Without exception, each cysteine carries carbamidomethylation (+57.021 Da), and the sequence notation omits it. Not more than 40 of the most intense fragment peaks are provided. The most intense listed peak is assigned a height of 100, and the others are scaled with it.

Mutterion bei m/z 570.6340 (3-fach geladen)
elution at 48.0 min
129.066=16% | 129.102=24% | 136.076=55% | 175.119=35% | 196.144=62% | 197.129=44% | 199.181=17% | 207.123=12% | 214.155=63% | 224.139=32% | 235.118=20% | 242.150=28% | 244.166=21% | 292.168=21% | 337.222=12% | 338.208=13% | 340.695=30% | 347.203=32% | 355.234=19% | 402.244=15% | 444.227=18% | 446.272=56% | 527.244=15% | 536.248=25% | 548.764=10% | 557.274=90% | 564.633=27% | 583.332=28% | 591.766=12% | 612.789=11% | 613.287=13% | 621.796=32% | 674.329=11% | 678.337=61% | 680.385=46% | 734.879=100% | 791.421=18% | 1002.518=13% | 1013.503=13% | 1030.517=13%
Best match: QLLIEPEGQPHVATR + a sodium ion in place of a proton (+21.982 Da) (site open)
Reliability: 0.90
Runners-up: -
Observed mass: 1708.880 Da
Annotation:
y1	175.119
y3	347.203
y4	446.272
y5	583.332
y5++	292.168
y6	680.385
y6++	340.695
y10++	557.274
y11++	621.796
y12++	678.337
y13++	734.879
y14++	791.421
b2	242.150
b3	355.234
b9	1030.517
y10-NH3++	548.764
y11-H2O++	612.789
y11-NH3++	613.287
b2-H2O	224.139
b3-H2O	337.222
b3-NH3	338.208
a2	214.155
a9	1002.518
precursor-H2O+++	564.633
int. PH-CO	207.123
int. PH	235.118

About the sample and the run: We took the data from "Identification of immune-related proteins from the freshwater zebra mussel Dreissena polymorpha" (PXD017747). Taxon: Dreissena polymorpha. Enzyme: trypsin. Instrument for these spectra: Q Exactive HF.